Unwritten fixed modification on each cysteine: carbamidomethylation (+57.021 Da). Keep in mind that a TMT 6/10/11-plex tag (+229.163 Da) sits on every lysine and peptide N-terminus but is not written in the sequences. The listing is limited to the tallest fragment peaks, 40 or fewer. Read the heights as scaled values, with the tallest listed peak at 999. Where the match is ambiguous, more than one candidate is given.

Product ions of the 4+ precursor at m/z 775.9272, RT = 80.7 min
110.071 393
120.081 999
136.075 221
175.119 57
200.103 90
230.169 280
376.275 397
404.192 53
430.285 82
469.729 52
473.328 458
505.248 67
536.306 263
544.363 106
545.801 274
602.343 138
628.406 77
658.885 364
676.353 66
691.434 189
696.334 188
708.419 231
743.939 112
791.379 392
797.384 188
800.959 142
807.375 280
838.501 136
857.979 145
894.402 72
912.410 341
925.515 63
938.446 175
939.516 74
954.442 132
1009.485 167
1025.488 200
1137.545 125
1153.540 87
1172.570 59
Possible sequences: {"DKLCDLLVANNYFTHFFAPK": 0.99}
Mods: only the fixed ones; Monoisotopic mass: 3099.6824 Da; Cleavages seen: 13 of 19; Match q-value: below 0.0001; Protein's organism: Mus musculus; Measured neutral mass: 3099.680 Da; Residues the ladder does not order: D1-D5, F13-H15
Identified fragments: y(1) = 376.275, y(2) = 473.328, y(3) = 544.363, y(4) = 691.434, y(5) = 838.501, b(5)(2+) = 545.801, b(6)(2+) = 602.343, b(7)(2+) = 658.885, b(8)(2+) = 708.419, b(9)(2+) = 743.939, b(10)(2+) = 800.959, b(11)(2+) = 857.979, b(12)(2+) = 939.516, H immonium = 110.071, F immonium = 120.081, Y immonium = 136.075, whole tag = 230.169
Likely also present: TVM(+15.99)DDFAQFLDTCCK [z=3] - b(2) = 430.285, y(2) = 536.306, y(3) = 696.334, y(4) = 797.384, b(5) = 807.375, y(5) = 912.410, b(6) = 954.442, y(6) = 1025.488, b(8) = 1153.540, y(7) = 1172.570

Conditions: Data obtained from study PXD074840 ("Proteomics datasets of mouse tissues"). Derived from Mus musculus. Recorded for this sample: strain: C57BL/6N; sex: male and female mixed in TMT set. The sample was digested using trypsin. Instrument used: Orbitrap Exploris 240. Fragmentation used: HCD.